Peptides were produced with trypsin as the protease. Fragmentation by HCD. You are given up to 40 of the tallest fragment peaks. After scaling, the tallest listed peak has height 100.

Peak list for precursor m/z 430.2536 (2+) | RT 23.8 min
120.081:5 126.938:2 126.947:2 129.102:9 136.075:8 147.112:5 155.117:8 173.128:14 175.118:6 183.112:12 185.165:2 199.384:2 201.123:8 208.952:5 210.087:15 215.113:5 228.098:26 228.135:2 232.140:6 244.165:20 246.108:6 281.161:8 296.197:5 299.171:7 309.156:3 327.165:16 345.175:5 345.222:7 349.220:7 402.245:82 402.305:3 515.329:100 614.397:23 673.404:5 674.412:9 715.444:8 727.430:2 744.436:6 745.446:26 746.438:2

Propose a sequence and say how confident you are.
{"GSTVLGIGR": 0.99}

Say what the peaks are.
175.118: y1, 232.140: y2, 345.222: y3, 402.245: y4, 515.329: y5, 614.397: y6, 715.444: y7, 246.108: b3, 345.175: b4, 215.113: y2-NH3, 349.220: y7-H2O++, 228.098: b3-H2O, 327.165: b4-H2O, 173.128: internal-TV-CO, 183.112: internal-TV-H2O, 201.123: internal-TV, 228.135: internal-GIG

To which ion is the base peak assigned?
The peak at m/z 515.329 is the ion y5, which here means the last 5 residues (LGIGR), charge 1+.

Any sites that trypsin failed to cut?
Count: 0.

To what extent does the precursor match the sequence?
The theoretical value, m/z 430.2534, yields a relative error of +0.4 ppm.